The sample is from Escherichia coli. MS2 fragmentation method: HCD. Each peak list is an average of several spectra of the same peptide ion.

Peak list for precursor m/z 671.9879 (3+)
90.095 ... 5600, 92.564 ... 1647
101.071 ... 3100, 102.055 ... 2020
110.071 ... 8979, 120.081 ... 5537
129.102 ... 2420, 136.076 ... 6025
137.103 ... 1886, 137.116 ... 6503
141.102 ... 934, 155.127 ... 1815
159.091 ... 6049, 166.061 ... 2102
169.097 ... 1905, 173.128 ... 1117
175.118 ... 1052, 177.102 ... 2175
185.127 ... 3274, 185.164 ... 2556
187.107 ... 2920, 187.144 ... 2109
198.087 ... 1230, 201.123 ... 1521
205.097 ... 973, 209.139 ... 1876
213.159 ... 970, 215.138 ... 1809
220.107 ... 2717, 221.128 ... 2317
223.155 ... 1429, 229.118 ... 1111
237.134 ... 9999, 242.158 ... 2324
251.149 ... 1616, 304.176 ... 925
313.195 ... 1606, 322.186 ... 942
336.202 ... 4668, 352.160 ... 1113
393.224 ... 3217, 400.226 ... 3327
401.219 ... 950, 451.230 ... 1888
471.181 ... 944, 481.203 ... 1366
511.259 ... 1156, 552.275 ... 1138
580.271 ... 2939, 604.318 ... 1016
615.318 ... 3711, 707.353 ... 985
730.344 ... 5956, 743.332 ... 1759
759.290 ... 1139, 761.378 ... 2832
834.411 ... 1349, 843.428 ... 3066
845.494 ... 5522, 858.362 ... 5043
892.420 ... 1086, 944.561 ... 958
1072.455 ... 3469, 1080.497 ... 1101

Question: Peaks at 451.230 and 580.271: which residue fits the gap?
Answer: gap=129.041; residue=glutamate (E); residue mass=129.043

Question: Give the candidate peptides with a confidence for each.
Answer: VHVDEYDVDVIDSQSASK[Label:13C(6)15N(2)] - 99%

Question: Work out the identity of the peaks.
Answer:
m/z 101.071: imm(Q)
m/z 102.055: imm(E)
m/z 110.071: imm(H)
m/z 136.076: imm(Y)
m/z 137.116: y1-H2O
m/z 155.127: y1
m/z 185.164: internal-VI-CO
m/z 201.123: internal-ID-CO
m/z 209.139: a2
m/z 213.159: internal-VI
m/z 229.118: internal-ID
m/z 237.134: b2
m/z 242.158: y2
m/z 313.195: y3
m/z 336.202: b3
m/z 352.160: internal-HVD
m/z 400.226: y4
m/z 451.230: b4
m/z 481.203: internal-HVDE
m/z 511.259: y5-NH3
m/z 552.275: a5
m/z 580.271: b5
m/z 615.318: y6
m/z 730.344: y7
m/z 743.332: b6
m/z 843.428: y8
m/z 858.362: b7
m/z 1072.455: b9

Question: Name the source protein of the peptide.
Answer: Alkyl hydroperoxide reductase subunit F (ahpF, P35340), residues 275 to 292.

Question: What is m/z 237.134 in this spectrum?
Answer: The ion b2 gives the peak at m/z 237.134; it corresponds to the first 2 residues (VH), charge 1+.

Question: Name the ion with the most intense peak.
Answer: The peak at m/z 237.134 comes from b2, that is, the first 2 residues (VH), charge 1+.